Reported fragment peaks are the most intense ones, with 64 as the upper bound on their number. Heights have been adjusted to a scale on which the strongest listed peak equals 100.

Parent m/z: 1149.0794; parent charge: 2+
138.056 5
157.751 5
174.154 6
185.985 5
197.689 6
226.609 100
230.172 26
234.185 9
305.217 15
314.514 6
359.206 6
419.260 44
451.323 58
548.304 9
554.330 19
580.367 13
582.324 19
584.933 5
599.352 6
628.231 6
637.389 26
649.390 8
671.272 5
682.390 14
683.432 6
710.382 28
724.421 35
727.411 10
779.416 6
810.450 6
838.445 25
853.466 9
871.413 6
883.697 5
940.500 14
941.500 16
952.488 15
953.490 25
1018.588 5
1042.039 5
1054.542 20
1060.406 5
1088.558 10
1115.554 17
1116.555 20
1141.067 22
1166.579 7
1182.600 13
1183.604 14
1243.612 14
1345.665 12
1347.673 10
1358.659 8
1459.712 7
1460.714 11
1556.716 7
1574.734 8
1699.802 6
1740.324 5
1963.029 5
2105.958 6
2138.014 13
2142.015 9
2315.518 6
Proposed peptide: [TMTpro]-NYQQNYQNSESGEK[TMTpro] (very high)
Error: +9.8 ppm
Matched intensity: 55%
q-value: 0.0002
Source protein: Y-box-binding protein 1 (Ybx1, P62960)
Location: 155-168
Organism: Mus musculus
Observed mass: 2296.144 Da
Peak annotations: whole tag = 305.217, b1 = 419.260, y1 = 451.323, a2 = 554.330, y2 = 580.367, b2 = 582.324, y3 = 637.389, a3 = 682.390, b3 = 710.382, y4 = 724.421, a4 = 810.450, b4 = 838.445, y5 = 853.466, y6 = 940.500, y6 M+1 = 941.500, b5 = 952.488, y7 = 1054.542, b6 = 1115.554, b6 M+1 = 1116.555, y8 = 1182.600, y8 M+1 = 1183.604, b7 = 1243.612, y9 = 1345.665, y10 = 1459.712, y10 M+1 = 1460.714, b10-NH3 = 1556.716

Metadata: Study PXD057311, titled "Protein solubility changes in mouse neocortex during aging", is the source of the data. The biological material was derived from Mus musculus. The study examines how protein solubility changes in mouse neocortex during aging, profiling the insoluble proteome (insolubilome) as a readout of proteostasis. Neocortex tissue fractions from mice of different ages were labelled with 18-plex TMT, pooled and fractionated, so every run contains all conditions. Sample details: run type: fraction series; material: neocortex; fraction: basic pH fraction 54. Proteolytic enzyme: trypsin. Fragmentation by HCD; spectra measured on Orbitrap Exploris 480.